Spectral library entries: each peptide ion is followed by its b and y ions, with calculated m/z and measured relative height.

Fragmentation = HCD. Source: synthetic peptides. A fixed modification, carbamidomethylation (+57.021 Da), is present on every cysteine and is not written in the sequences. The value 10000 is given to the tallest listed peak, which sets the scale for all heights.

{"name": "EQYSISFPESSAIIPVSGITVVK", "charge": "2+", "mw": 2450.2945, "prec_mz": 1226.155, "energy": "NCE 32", "msms": {"1831.0211": [917, "y18"], "1743.9891": [460, "y17"], "1596.9207": [4878, "y16"], "1499.8679": [331, "y15"], "1370.8253": [740, "y14"], "1283.7933": [618, "y13"], "1196.7612": [643, "y12"], "1125.7241": [812, "y11"], "1012.6401": [2178, "y10"], "899.5560": [10000, "y9"], "855.3883": [257, "b7"], "708.3199": [278, "b6"], "703.4349": [1339, "y7"], "621.2878": [355, "b5"], "616.4028": [462, "y6"], "508.2038": [656, "b4"], "446.2973": [963, "y4"], "421.1718": [793, "b3"], "345.2496": [259, "y3"], "258.1085": [2822, "b2"], "246.1812": [457, "y2"], "147.1128": [194, "y1"]}}

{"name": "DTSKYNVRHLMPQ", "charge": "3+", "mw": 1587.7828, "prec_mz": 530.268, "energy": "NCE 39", "msms": {"1101.5436": [399, "b9"], "964.4847": [294, "b8"], "781.4138": [120, "y6"], "673.3377": [516, "b11++"], "607.8174": [1781, "b10++"], "595.2722": [213, "b5"], "551.2755": [1843, "b9++"], "482.7460": [243, "b8++"], "432.2089": [122, "b4"], "375.1697": [243, "y3"], "244.1292": [10000, "y2"], "217.0819": [605, "b2"], "147.0764": [6377, "y1"]}}

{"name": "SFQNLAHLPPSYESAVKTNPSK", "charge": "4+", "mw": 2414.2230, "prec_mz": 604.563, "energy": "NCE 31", "msms": {"931.5208": [1159, "y9"], "913.4758": [703, "y17++"], "911.4734": [942, "b8"], "809.4278": [1047, "y15++"], "798.3893": [1021, "b7"], "773.4516": [1041, "y7"], "752.8857": [10000, "y14++"], "728.0358": [5166, "b20+++"], "727.7148": [3232, "y20+++"], "704.3594": [3108, "y13++"], "685.0286": [1409, "y19+++"], "674.3832": [1582, "y6"], "661.3304": [617, "b6"], "612.3170": [639, "y11++"], "609.3196": [374, "y17+++"], "590.2933": [624, "b5"], "585.6406": [506, "y16+++"], "546.2882": [1613, "y5"], "530.7853": [557, "y10++"], "502.2596": [3577, "y14+++"], "469.9087": [437, "y13+++"], "466.2640": [1183, "y9++"], "399.6983": [652, "b7++"], "363.1663": [399, "b3"], "331.1976": [1117, "y3"], "311.1784": [902, "y9+++"], "235.1077": [3318, "b2"], "234.1448": [425, "y2"], "147.1128": [3464, "y1"]}}

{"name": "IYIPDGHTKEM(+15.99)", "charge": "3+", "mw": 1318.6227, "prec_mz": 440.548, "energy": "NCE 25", "msms": {"930.3986": [1572, "y8"], "833.3458": [358, "y7"], "718.3188": [338, "y6"], "661.2974": [110, "y5"], "603.7766": [1086, "y10++"], "524.2385": [414, "y4"], "522.2449": [5117, "y9++"], "465.7029": [10000, "y8++"], "423.1908": [128, "y3"], "417.1765": [264, "y7++"], "390.2387": [117, "b3"], "359.6631": [589, "y6++"], "331.1523": [36, "y5++"], "295.0958": [95, "y2"], "277.1547": [2073, "b2"], "166.0532": [249, "y1"]}}

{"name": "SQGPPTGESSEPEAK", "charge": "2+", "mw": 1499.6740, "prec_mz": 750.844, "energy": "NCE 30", "msms": {"1354.5757": [26, "b14"], "1285.5907": [2839, "y13"], "1283.5386": [80, "b13"], "1228.5692": [1339, "y12"], "1131.5165": [4905, "y11"], "1057.4432": [270, "b11"], "1034.4636": [1073, "y10"], "933.4160": [2253, "y9"], "928.4007": [31, "b10"], "876.3945": [654, "y8"], "841.3687": [35, "b9"], "754.3366": [121, "b8"], "747.3519": [1377, "y7"], "707.3282": [147, "y14++"], "660.3199": [538, "y6"], "643.2990": [3694, "y13++"], "625.2940": [233, "b7"], "614.7882": [10000, "y12++"], "573.2878": [292, "y5"], "568.2725": [175, "b6"], "566.2618": [1058, "y11++"], "467.2249": [109, "b5"], "444.2453": [3691, "y4"], "370.1721": [149, "b4"], "347.1925": [111, "y3"], "273.1194": [1057, "b3"], "218.1499": [1349, "y2"], "216.0979": [2070, "b2"], "147.1128": [506, "y1"]}}

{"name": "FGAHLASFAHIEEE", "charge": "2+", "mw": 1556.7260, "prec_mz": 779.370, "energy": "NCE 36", "msms": {"1282.6062": [150, "y11"], "1145.5474": [407, "y10"], "1039.5109": [828, "b10"], "1032.4633": [707, "y9"], "961.4261": [276, "y8"], "902.4519": [10000, "b9"], "831.4148": [2223, "b8"], "727.3257": [575, "y6"], "705.8437": [84, "b13++"], "705.8361": [84, "y13++"], "684.3464": [1470, "b7"], "656.2886": [1569, "y5"], "641.8068": [459, "y11++"], "641.3224": [531, "b12++"], "597.3143": [2169, "b6"], "576.8011": [316, "b11++"], "526.2772": [3350, "b5"], "520.2590": [4248, "b10++"], "519.2297": [166, "y4"], "451.7296": [132, "b9++"], "416.2110": [106, "b8++"], "413.1932": [4470, "b4"], "406.1456": [136, "y3"], "277.1030": [506, "y2"], "276.1343": [322, "b3"], "205.0972": [1631, "b2"], "148.0604": [1531, "y1"]}}

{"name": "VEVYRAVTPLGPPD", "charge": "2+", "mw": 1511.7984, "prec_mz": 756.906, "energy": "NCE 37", "msms": {"1284.6947": [204, "y12"], "1282.7155": [31, "b12"], "1185.6626": [3513, "b11"], "1128.6411": [907, "b10"], "1022.5629": [112, "y10"], "1015.5571": [150, "b9"], "918.5043": [1379, "b8"], "817.4567": [832, "b7"], "718.3882": [717, "b6"], "696.3563": [327, "y7"], "690.3877": [628, "b13++"], "647.3511": [975, "b5"], "595.3086": [778, "y6"], "498.2558": [75, "y5"], "491.2500": [106, "b4"], "459.7558": [48, "b8++"], "409.2320": [23, "b7++"], "385.1718": [1748, "y4"], "328.1867": [561, "b3"], "328.1503": [10000, "y3"], "231.0975": [7202, "y2"], "229.1183": [1337, "b2"], "134.0448": [35, "y1"]}}

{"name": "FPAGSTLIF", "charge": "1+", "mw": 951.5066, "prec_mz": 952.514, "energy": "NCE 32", "msms": {"805.4454": [3442, "y8"], "787.4349": [5962, "b8"], "674.3508": [10000, "b7"], "561.2667": [5537, "b6"], "460.2191": [4285, "b5"], "373.1870": [5786, "b4"], "316.1656": [4646, "b3"], "245.1284": [7866, "b2"]}}

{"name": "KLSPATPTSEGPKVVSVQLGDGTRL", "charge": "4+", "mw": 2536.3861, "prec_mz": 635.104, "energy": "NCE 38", "msms": {"1069.5524": [580, "b11"], "1012.5309": [571, "b10"], "883.4883": [479, "b9"], "859.4632": [645, "y8"], "839.9724": [220, "b17++"], "796.4564": [579, "b8"], "790.4381": [896, "b16++"], "746.9221": [612, "b15++"], "731.4046": [4563, "y7"], "697.3879": [1539, "b14++"], "647.8537": [266, "b13++"], "618.3206": [10000, "y6"], "598.3559": [2362, "b6"], "561.2991": [2076, "y5"], "497.3082": [353, "b5"], "446.2722": [6294, "y4"], "389.2507": [292, "y3"], "366.2060": [217, "y7++"], "329.2183": [1250, "b3"], "288.2030": [315, "y2"], "242.1863": [564, "b2"], "132.1019": [823, "y1"]}}

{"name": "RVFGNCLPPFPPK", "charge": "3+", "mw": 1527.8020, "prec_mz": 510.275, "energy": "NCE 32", "msms": {"847.4243": [1068, "b7"], "734.3403": [4497, "b6"], "691.8555": [507, "b12++"], "682.3923": [10000, "y6"], "643.3292": [2510, "b11++"], "585.3395": [1016, "y5"], "574.3096": [2418, "b5"], "460.2667": [659, "b4"], "403.2452": [787, "b3"], "367.6738": [1393, "b6++"], "341.6998": [1472, "y6++"], "341.2183": [4075, "y3"], "287.6584": [1465, "b5++"], "244.1656": [1189, "y2"], "171.1128": [636, "y3++"], "147.1128": [2252, "y1"]}}